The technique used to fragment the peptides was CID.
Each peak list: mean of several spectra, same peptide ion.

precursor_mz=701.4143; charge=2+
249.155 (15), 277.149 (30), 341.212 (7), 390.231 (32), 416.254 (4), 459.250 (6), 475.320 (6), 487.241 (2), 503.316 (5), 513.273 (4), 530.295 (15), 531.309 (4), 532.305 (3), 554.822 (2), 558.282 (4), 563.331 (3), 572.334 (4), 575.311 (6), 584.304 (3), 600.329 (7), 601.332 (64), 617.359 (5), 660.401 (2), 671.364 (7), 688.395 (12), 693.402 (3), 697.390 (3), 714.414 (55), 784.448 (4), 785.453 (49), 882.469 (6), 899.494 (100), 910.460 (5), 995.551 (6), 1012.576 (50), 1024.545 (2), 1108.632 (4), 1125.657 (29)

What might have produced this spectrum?
  YLLLNAIANQLR: 0.99

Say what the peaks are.
249.155 [a2], 277.149 [b2], 341.212 [int LLN], 390.231 [b3], 416.254 [y3], 475.320 [a4], 503.316 [b4], 513.273 [y4-NH3], 530.295 [y4], 554.822 [y10-NH3 2+], 563.331 [y10 2+], 584.304 [y5-NH3], 600.329 [b5-NH3], 601.332 [y5], 617.359 [b5], 660.401 [a6], 671.364 [b6-NH3], 688.395 [b6], 697.390 [y6-NH3], 714.414 [y6], 784.448 [b7-NH3], 785.453 [y7], 882.469 [y8-NH3], 899.494 [y8], 995.551 [y9-NH3], 1012.576 [y9], 1108.632 [y10-NH3], 1125.657 [y10]

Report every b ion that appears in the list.
b2, b3, b4, b5 and b6.

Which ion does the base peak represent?
The peak at m/z 899.494 is assigned to y8, which represents the last 8 residues (NAIANQLR), charge 1+.